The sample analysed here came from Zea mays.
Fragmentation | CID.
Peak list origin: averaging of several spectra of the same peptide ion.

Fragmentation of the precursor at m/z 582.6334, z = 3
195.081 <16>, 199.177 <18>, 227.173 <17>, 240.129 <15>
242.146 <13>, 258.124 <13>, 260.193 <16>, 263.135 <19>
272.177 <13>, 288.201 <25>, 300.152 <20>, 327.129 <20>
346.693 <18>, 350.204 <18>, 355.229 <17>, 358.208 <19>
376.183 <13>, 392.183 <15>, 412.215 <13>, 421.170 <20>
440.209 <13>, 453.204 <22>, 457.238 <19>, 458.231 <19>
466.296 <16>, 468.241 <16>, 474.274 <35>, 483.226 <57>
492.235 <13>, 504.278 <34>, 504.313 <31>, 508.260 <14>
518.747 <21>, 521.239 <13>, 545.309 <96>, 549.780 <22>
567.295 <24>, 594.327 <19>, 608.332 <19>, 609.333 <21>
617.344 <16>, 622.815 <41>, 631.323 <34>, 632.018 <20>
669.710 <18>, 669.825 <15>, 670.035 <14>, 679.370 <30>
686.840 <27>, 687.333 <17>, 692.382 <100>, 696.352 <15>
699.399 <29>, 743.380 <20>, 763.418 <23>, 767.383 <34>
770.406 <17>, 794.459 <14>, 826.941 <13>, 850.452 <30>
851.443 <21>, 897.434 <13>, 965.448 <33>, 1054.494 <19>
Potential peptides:
1. LPAALDDAESAFAWLR [high]
Modified residues: none; Monoisotopic mass: 1744.8784 Da; Share of listed intensity explained: 35%; Bonds covered: 9 of 15; Order not fixed by the main ion series: L1-L5, L15-R16
Peak identities:
195.081 <16> "?", 199.177 <18> "?", 227.173 <17> "?", 240.129 <15> "PAA internal"
242.146 <13> "?", 258.124 <13> "?", 260.193 <16> "?", 263.135 <19> "?"
272.177 <13> "?", 288.201 <25> "y2+", 300.152 <20> "ALD internal", 327.129 <20> "?"
346.693 <18> "y5++", 350.204 <18> "?", 355.229 <17> "?", 358.208 <19> "?"
376.183 <13> "?", 392.183 <15> "?", 412.215 <13> "?", 421.170 <20> "?"
440.209 <13> "?", 453.204 <22> "?", 457.238 <19> "?", 458.231 <19> "?"
466.296 <16> "b5+", 468.241 <16> "PAALD internal", 474.274 <35> "y3+", 483.226 <57> "?"
492.235 <13> "?", 504.278 <34> "?", 504.313 <31> "?", 508.260 <14> "?"
518.747 <21> "?", 521.239 <13> "?", 545.309 <96> "y4+", 549.780 <22> "?"
567.295 <24> "?", 594.327 <19> "?", 608.332 <19> "?", 609.333 <21> "?"
617.344 <16> "?", 622.815 <41> "?", 631.323 <34> "?", 632.018 <20> "?"
669.710 <18> "?", 669.825 <15> "?", 670.035 <14> "?", 679.370 <30> "?"
686.840 <27> "?", 687.333 <17> "?", 692.382 <100> "y5+", 696.352 <15> "b7+"
699.399 <29> "?", 743.380 <20> "?", 763.418 <23> "y6+", 767.383 <34> "b8+"
770.406 <17> "?", 794.459 <14> "?", 826.941 <13> "?", 850.452 <30> "y7+"
851.443 <21> "y7+ M+1", 897.434 <13> "?", 965.448 <33> "b10-H2O+", 1054.494 <19> "b11+"